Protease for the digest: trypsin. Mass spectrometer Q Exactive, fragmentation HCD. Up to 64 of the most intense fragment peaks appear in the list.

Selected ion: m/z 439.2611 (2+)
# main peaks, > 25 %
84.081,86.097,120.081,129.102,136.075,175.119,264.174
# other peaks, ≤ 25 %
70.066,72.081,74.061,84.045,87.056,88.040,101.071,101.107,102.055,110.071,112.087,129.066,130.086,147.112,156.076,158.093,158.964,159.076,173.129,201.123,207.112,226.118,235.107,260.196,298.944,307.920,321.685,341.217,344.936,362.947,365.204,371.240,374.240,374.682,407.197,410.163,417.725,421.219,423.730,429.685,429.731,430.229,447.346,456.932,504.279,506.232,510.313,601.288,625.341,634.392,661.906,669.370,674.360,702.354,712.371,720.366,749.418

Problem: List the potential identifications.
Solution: KDFINLK
Probability correct: 0.95
Also possible: -

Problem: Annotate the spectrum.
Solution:
84.081: immonium K-NH3
86.097: immonium L/I
87.056: immonium N
88.040: immonium D
101.107: a1
120.081: immonium F
129.102: y1-H2O
130.086: y1-NH3
147.112: y1
226.118: b2-H2O
260.196: y2
341.217: internal INL
374.240: y3
504.279: b4
634.392: y5
749.418: y6

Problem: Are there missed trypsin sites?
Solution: 1 (after K1).